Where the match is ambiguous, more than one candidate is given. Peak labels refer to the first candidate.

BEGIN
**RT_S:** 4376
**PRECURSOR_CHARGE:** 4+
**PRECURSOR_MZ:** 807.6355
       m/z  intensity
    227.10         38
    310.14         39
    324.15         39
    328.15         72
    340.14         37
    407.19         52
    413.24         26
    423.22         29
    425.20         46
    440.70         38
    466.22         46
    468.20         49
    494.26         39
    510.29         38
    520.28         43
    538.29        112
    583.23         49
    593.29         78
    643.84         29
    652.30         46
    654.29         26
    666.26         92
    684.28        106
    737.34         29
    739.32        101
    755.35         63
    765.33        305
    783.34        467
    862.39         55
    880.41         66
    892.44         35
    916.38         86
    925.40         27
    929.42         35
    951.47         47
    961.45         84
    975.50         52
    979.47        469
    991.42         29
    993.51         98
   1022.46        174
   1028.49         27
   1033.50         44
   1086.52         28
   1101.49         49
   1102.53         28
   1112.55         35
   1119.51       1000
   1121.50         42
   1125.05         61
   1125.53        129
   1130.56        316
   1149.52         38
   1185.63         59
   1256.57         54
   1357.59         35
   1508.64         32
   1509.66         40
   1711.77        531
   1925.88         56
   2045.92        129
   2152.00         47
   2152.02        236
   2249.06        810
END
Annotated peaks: 466.22 -> y4 | 652.30 -> y6 | 739.32 -> y7 | 925.40 -> y8 | 1022.46 -> y9 | 1119.51 -> y10 | 1256.57 -> y11 | 1357.59 -> y12 | 1711.77 -> y15 | 1925.88 -> y17 | 2152.02 -> y19 | 2249.06 -> y20 | 1125.05 -> y20^2+ | 340.14 -> b3 | 468.20 -> b4 | 583.23 -> b5 | 684.28 -> b6 | 783.34 -> b7 | 880.41 -> b8 | 440.70 -> b8^2+ | 979.47 -> b9 | 1101.49 -> y10-H2O | 666.26 -> b6-H2O | 765.33 -> b7-H2O | 862.39 -> b8-H2O | 961.45 -> b9-H2O | 755.35 -> a7 | 951.47 -> a9 | 227.10 -> internal PE | 310.14 -> internal PET-H2O | 324.15 -> internal PPE | 328.15 -> internal PET | 423.22 -> internal VPPE | 425.20 -> internal PPET | 520.28 -> internal PVPPE | 538.29 -> internal PPETI | 654.29 -> internal PPWSGE
Shortlist: {"MAHQDTVPVPPETIPAWTHPPWSGEFDGK": "99%"}
Modified residues: none
Chemical formula: C148H211N37O43S
Monoisotopic mass: 3226.5182 Da
Explained intensity: 78%
Bonds covered: 18 of 28
Taxon: Sordaria macrospora
Neutral mass: 3226.513 Da
Cleavage: one end was not made by the enzyme
Order taken from the database: M1-H3, P11-E12, T13-I14, P15-W17, G24-E25, F26-K29

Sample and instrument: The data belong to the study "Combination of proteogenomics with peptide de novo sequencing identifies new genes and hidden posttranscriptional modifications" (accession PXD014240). The sample comes from Sordaria macrospora. Experimental condition: strain: R19027 (wild type); genotype: wild type; genome: PRJNA391581; material: mycelium; time: 7 days; medium: BMM liquid medium; method: trypsin digestion, pH 8. Proteins were cut into peptides with trypsin.